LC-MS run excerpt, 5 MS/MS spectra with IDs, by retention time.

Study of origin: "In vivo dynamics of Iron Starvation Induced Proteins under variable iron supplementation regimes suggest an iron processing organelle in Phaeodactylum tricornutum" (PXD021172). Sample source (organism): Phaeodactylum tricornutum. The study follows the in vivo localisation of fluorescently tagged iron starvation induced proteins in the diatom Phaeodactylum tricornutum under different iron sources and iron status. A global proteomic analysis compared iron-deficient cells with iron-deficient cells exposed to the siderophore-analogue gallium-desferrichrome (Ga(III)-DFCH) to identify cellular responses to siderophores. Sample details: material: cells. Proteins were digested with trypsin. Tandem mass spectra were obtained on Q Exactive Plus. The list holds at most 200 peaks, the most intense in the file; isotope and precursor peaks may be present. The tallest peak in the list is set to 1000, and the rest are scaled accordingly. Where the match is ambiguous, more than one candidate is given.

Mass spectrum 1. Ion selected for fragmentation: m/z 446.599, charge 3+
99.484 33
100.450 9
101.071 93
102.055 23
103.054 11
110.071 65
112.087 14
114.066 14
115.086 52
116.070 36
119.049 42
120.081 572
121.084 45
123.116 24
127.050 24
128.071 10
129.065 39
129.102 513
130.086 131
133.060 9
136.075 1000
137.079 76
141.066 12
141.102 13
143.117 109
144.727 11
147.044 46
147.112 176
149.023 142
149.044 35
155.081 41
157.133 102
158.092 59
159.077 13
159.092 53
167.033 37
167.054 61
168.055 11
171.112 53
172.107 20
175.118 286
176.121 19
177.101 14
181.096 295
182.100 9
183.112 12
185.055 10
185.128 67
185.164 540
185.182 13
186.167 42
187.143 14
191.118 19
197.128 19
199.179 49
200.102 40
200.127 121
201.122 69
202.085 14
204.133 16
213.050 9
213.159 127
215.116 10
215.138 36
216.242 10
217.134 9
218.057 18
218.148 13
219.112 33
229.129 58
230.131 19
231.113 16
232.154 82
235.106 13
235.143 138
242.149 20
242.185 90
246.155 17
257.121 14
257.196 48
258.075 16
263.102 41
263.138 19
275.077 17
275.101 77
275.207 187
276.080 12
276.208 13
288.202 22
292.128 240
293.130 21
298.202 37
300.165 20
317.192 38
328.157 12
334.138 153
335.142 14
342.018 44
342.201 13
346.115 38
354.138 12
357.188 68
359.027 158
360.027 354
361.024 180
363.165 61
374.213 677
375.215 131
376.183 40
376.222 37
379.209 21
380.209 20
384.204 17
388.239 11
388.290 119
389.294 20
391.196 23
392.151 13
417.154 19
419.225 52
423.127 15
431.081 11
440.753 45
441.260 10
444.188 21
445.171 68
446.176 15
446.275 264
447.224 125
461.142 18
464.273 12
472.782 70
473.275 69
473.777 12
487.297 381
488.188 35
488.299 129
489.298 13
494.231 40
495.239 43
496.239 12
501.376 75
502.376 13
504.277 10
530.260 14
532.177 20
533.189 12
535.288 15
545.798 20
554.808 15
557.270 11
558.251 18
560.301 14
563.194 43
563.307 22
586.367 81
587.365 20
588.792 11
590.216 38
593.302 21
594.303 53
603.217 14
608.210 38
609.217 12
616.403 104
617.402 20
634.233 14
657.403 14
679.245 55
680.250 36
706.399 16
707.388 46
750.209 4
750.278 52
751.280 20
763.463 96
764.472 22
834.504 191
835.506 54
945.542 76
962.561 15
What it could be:
* IVYQAFDIIKK (99%)
Annotated peaks:
| m/z | ion |
|---|---|
| 147.112 | y1+ |
| 275.207 | y2+ |
| 388.290 | y3+ |
| 501.376 | y4+ |
| 616.403 | y5+ |
| 763.463 | y6+ |
| 834.504 | y7+ |
| 962.561 | y8+ |
| 213.159 | b2+ |
| 504.277 | b4+ |
| 129.102 | y1-H2O+ |
| 130.086 | y1-NH3+ |
| 257.196 | y2-H2O+ |
| 945.542 | y8-NH3+ |
| 472.782 | y8-H2O++ |
| 473.275 | y8-NH3++ |
| 554.808 | y9-NH3++ |
| 185.164 | a2+ |
| 334.138 | int. AFD |
| 342.201 | int. DII |
| 363.165 | int. YQA |
| 376.183 | int. FDI |
| 391.196 | int. VYQ |
| 447.224 | int. AFDI |
| 101.071 | immonium Q |
| 120.081 | immonium F |
| 136.075 | immonium Y |
| 121.084 | immonium F isotope |
| 137.079 | immonium Y isotope |
| 186.167 | a2+ isotope |
| 276.208 | y2+ isotope |
| 335.142 | int. AFD isotope |
| 389.294 | y3+ isotope |
| 473.777 | y8-NH3++ isotope |
| 502.376 | y4+ isotope |
| 617.402 | y5+ isotope |
| 764.472 | y6+ isotope |
| 835.506 | y7+ isotope |

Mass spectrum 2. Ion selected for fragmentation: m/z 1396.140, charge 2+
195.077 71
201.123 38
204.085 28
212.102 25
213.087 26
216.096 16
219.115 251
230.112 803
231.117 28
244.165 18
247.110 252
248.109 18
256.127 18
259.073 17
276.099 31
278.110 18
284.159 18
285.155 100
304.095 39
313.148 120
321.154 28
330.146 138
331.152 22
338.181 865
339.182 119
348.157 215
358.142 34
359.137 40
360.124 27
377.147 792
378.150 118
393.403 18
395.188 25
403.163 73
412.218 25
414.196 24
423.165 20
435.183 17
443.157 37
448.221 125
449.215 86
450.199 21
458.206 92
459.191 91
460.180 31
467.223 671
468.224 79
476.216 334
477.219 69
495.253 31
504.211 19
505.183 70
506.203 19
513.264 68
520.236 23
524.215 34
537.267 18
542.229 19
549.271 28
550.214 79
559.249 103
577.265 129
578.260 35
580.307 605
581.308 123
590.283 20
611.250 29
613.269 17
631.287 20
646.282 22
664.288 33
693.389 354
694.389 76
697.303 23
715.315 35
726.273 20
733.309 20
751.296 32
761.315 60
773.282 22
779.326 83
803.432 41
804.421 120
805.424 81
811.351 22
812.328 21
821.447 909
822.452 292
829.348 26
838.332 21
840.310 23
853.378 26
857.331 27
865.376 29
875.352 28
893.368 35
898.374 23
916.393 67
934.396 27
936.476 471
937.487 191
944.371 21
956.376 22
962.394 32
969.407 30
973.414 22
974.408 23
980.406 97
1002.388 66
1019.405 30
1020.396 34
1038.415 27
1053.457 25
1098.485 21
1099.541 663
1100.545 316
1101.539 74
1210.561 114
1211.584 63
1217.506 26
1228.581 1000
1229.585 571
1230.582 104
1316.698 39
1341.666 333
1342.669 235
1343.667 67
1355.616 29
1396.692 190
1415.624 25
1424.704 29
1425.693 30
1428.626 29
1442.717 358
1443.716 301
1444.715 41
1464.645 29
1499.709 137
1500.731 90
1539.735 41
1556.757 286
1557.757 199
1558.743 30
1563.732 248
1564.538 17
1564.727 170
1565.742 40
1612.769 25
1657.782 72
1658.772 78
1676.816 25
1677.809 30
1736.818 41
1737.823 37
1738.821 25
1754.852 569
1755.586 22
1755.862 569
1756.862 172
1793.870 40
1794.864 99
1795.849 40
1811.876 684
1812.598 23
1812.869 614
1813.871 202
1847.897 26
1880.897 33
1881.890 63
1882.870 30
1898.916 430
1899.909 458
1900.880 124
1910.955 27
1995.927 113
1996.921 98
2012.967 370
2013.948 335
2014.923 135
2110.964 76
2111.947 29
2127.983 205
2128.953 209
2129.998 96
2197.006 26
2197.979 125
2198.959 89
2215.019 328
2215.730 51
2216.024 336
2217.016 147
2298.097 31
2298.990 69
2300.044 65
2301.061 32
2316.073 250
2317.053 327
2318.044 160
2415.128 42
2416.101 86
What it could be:
* TQM(ox)VTSDNSGPTNTIEYDQLLEYR (99%)
Annotated peaks:
| m/z | ion |
|---|---|
| 338.181 | y2+ |
| 467.223 | y3+ |
| 580.307 | y4+ |
| 693.389 | y5+ |
| 821.447 | y6+ |
| 936.476 | y7+ |
| 1099.541 | y8+ |
| 1228.581 | y9+ |
| 1341.666 | y10+ |
| 1442.717 | y11+ |
| 1556.757 | y12+ |
| 1657.782 | y13+ |
| 1754.852 | y14+ |
| 1811.876 | y15+ |
| 1898.916 | y16+ |
| 2012.967 | y17+ |
| 2127.983 | y18+ |
| 2215.019 | y19+ |
| 2316.073 | y20+ |
| 2415.128 | y21+ |
| 230.112 | b2+ |
| 377.147 | b3+ |
| 476.216 | b4+ |
| 577.265 | b5+ |
| 664.288 | b6+ |
| 779.326 | b7+ |
| 893.368 | b8+ |
| 980.406 | b9+ |
| 321.154 | y2-NH3+ |
| 449.215 | y3-H2O+ |
| 450.199 | y3-NH3+ |
| 803.432 | y6-H2O+ |
| 804.421 | y6-NH3+ |
| 1210.561 | y9-H2O+ |
| 1424.704 | y11-H2O+ |
| 1425.693 | y11-NH3+ |
| 1539.735 | y12-NH3+ |
| 1793.870 | y15-H2O+ |
| 1794.864 | y15-NH3+ |
| 1880.897 | y16-H2O+ |
| 1881.890 | y16-NH3+ |
| 1995.927 | y17-NH3+ |
| 2110.964 | y18-NH3+ |
| 2197.006 | y19-H2O+ |
| 2197.979 | y19-NH3+ |
| 212.102 | b2-H2O+ |
| 213.087 | b2-NH3+ |
| 313.148 | b3-CH4SO+ |
| 359.137 | b3-H2O+ |
| 360.124 | b3-NH3+ |
| 412.218 | b4-CH4SO+ |
| 458.206 | b4-H2O+ |
| 459.191 | b4-NH3+ |
| 513.264 | b5-CH4SO+ |
| 559.249 | b5-H2O+ |
| 646.282 | b6-H2O+ |
| 761.315 | b7-H2O+ |
| 875.352 | b8-H2O+ |
| 916.393 | b9-CH4SO+ |
| 962.394 | b9-H2O+ |
| 973.414 | b10-CH4SO+ |
| 1019.405 | b10-H2O+ |
| 1020.396 | b10-NH3+ |
| 1217.506 | b12-H2O+ |
| 448.221 | a4+ |
| 549.271 | a5+ |
| 865.376 | a8+ |
| 201.123 | int. VT |
| 216.096 | int. TN |
| 219.115 | int. M(ox)V-CO |
| 247.110 | int. M(ox)V |
| 256.127 | int. GPT |
| 276.099 | int. QM(ox) |
| 330.146 | int. M(ox)VT-H2O |
| 348.157 | int. M(ox)VT |
| 414.196 | int. PTNT |
| 520.236 | int. YDQL |
| 231.117 | b2+ isotope |
| 331.152 | int. M(ox)VT-H2O isotope |
| 339.182 | y2+ isotope |
| 378.150 | b3+ isotope |
| 468.224 | y3+ isotope |
| 477.219 | b4+ isotope |
| 581.308 | y4+ isotope |
| 694.389 | y5+ isotope |
| 805.424 | y6-NH3+ isotope |
| 822.452 | y6+ isotope |
| 937.487 | y7+ isotope |
| 1100.545 | y8+ isotope |
| 1101.539 | y8+ 2nd isotope |
| 1229.585 | y9+ isotope |
| 1230.582 | y9+ 2nd isotope |
| 1342.669 | y10+ isotope |
| 1343.667 | y10+ 2nd isotope |
| 1443.716 | y11+ isotope |
| 1444.715 | y11+ 2nd isotope |
| 1557.757 | y12+ isotope |
| 1658.772 | y13+ isotope |
| 1755.862 | y14+ isotope |
| 1756.862 | y14+ 2nd isotope |
| 1812.869 | y15+ isotope |
| 1813.871 | y15+ 2nd isotope |
| 1899.909 | y16+ isotope |
| 1996.921 | y17-NH3+ isotope |
| 2216.024 | y19+ isotope |
| 2217.016 | y19+ 2nd isotope |

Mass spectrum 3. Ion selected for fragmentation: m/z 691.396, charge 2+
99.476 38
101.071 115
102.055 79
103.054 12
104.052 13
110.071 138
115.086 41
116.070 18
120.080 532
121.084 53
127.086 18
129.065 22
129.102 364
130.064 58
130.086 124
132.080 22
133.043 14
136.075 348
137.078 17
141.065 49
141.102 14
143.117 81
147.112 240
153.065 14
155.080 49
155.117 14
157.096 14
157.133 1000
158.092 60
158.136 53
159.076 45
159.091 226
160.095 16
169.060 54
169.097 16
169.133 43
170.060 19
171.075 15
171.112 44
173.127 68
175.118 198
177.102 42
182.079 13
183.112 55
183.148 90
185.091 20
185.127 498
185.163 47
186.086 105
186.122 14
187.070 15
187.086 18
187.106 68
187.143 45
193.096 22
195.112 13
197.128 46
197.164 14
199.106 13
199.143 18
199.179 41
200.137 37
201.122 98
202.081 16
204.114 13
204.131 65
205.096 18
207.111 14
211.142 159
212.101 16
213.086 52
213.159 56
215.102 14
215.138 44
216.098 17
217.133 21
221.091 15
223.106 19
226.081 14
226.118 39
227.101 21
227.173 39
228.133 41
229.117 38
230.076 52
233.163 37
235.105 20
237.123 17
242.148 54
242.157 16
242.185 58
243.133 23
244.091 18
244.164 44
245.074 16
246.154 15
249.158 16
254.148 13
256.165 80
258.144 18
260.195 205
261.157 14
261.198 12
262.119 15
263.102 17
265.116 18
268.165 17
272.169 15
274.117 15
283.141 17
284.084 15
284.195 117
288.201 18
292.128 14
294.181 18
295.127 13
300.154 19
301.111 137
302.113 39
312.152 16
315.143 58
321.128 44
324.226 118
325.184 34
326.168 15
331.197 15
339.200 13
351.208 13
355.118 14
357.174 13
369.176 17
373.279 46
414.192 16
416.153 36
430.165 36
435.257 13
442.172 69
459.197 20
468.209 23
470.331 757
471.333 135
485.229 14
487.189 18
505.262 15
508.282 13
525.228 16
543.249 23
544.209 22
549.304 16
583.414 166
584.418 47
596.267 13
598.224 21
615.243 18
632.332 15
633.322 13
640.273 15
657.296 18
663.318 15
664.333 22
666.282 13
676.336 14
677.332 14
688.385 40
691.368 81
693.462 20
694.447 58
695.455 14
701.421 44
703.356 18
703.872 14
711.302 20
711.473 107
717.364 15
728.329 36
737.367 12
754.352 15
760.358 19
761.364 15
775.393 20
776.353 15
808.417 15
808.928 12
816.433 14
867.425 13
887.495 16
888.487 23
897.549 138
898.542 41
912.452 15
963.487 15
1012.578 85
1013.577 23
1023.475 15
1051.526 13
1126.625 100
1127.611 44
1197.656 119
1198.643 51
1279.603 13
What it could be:
* AIANDWQLPLLK (99%)
Annotated peaks:
| m/z | ion |
|---|---|
| 147.112 | y1+ |
| 260.195 | y2+ |
| 373.279 | y3+ |
| 470.331 | y4+ |
| 583.414 | y5+ |
| 711.473 | y6+ |
| 897.549 | y7+ |
| 1012.578 | y8+ |
| 1126.625 | y9+ |
| 1197.656 | y10+ |
| 185.127 | b2+ |
| 256.165 | b3+ |
| 485.229 | b5+ |
| 912.452 | b8+ |
| 129.102 | y1-H2O+ |
| 130.086 | y1-NH3+ |
| 242.185 | y2-H2O+ |
| 694.447 | y6-NH3+ |
| 468.209 | b5-NH3+ |
| 157.133 | a2+ |
| 158.092 | int. AN-CO |
| 183.148 | int. LP-CO |
| 186.086 | int. AN |
| 199.179 | int. LL-CO |
| 202.081 | int. ND-CO |
| 211.142 | int. LP |
| 227.173 | int. LL |
| 230.076 | int. ND |
| 242.148 | int. QL |
| 274.117 | int. DW-CO |
| 301.111 | int. AND |
| 302.113 | int. DW |
| 315.143 | int. WQ |
| 324.226 | int. LPL |
| 339.200 | int. QLP |
| 416.153 | int. NDW |
| 487.189 | int. ANDW |
| 543.249 | int. DWQL |
| 544.209 | int. NDWQ |
| 101.071 | immonium Q |
| 159.091 | immonium W |
| 158.136 | a2+ isotope |
| 160.095 | immonium W isotope |
| 261.198 | y2+ isotope |
| 471.333 | y4+ isotope |
| 584.418 | y5+ isotope |
| 695.455 | y6-NH3+ isotope |
| 1013.577 | y8+ isotope |

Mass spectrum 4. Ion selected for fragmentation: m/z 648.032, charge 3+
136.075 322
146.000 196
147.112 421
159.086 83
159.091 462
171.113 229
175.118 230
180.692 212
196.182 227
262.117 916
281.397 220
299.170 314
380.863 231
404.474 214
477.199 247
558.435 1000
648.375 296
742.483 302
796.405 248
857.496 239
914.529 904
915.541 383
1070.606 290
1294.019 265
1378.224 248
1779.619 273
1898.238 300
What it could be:
* FNLPTWLGVGDAIGQLLK (90%)
Annotated peaks:
| m/z | ion |
|---|---|
| 147.112 | y1+ |
| 742.483 | y7+ |
| 857.496 | y8+ |
| 914.529 | y9+ |
| 1070.606 | y11+ |
| 262.117 | b2+ |
| 171.113 | int. LG |
| 299.170 | int. IGQ |
| 159.091 | immonium W |

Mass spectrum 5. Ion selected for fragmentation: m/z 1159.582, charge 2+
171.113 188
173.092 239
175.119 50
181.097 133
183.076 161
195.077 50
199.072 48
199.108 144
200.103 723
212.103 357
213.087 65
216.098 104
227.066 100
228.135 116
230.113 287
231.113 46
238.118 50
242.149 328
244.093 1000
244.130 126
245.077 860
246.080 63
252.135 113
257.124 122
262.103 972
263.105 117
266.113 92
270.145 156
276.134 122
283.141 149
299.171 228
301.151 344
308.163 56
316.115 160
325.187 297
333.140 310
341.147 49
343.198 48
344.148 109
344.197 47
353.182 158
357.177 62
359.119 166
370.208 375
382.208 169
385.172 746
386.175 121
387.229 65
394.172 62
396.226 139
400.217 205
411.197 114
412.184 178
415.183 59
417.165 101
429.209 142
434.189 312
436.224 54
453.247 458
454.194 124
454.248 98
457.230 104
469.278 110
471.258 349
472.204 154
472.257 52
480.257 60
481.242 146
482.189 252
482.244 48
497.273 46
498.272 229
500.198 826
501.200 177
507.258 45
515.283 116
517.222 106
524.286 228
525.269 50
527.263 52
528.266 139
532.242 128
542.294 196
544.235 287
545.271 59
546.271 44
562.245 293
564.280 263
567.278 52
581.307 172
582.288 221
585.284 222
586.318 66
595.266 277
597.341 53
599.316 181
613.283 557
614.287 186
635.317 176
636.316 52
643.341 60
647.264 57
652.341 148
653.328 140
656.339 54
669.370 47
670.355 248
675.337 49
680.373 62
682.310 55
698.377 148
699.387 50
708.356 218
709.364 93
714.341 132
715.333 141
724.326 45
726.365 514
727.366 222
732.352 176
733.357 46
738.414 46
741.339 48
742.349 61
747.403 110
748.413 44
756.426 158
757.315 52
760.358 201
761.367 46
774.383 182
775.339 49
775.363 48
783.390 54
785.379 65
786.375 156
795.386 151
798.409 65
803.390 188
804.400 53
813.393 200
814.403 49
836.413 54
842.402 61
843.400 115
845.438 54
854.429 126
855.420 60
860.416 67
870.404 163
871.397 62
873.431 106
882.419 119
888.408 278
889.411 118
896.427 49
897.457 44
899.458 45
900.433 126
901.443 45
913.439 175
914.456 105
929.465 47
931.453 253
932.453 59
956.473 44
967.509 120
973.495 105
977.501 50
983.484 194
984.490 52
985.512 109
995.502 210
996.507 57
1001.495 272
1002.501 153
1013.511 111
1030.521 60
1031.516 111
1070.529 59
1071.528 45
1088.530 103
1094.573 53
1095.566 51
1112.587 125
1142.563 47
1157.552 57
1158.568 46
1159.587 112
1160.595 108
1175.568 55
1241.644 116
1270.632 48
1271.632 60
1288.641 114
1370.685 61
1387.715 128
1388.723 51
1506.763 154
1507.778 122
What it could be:
* GAFPTADDLISSLVQAGLQTAQD (99%)
Annotated peaks:
| m/z | ion |
|---|---|
| 262.103 | y2+ |
| 333.140 | y3+ |
| 434.189 | y4+ |
| 562.245 | y5+ |
| 675.337 | y6+ |
| 732.352 | y7+ |
| 803.390 | y8+ |
| 931.453 | y9+ |
| 1030.521 | y10+ |
| 276.134 | b3+ |
| 545.271 | b6+ |
| 888.408 | b9+ |
| 1001.495 | b10+ |
| 1088.530 | b11+ |
| 1175.568 | b12+ |
| 1288.641 | b13+ |
| 1387.715 | b14+ |
| 244.093 | y2-H2O+ |
| 245.077 | y2-NH3+ |
| 316.115 | y3-NH3+ |
| 417.165 | y4-NH3+ |
| 544.235 | y5-H2O+ |
| 714.341 | y7-H2O+ |
| 785.379 | y8-H2O+ |
| 913.439 | y9-H2O+ |
| 527.263 | b6-H2O+ |
| 757.315 | b8-H2O+ |
| 870.404 | b9-H2O+ |
| 983.484 | b10-H2O+ |
| 1157.552 | b12-H2O+ |
| 1270.632 | b13-H2O+ |
| 860.416 | a9+ |
| 973.495 | a10+ |
| 1159.587 | precursor++ |
| 242.149 | int. AGL |
| 252.135 | int. PTA-H2O |
| 257.124 | int. QAG |
| 270.145 | int. PTA |
| 283.141 | int. QTA-H2O |
| 299.171 | int. VQA |
| 301.151 | int. QTA |
| 325.187 | int. LQT-H2O |
| 343.198 | int. LQT |
| 344.148 | int. DDL |
| 370.208 | int. QAGL |
| 385.172 | int. PTAD |
| 400.217 | int. GLQT |
| 415.183 | int. ADDL |
| 429.209 | int. QTAQ |
| 457.230 | int. DDLI |
| 500.198 | int. PTADD |
| 613.283 | int. PTADDL |
| 246.080 | y2-NH3+ isotope |
| 263.105 | y2+ isotope |
| 386.175 | int. PTAD isotope |
| 501.200 | int. PTADD isotope |
| 546.271 | b6+ isotope |
| 614.287 | int. PTADDL isotope |
| 733.357 | y7+ isotope |
| 804.400 | y8+ isotope |
| 889.411 | b9+ isotope |
| 932.453 | y9+ isotope |
| 984.490 | b10-H2O+ isotope |
| 1002.501 | b10+ isotope |
| 1271.632 | b13-H2O+ isotope |
| 1388.723 | b14+ isotope |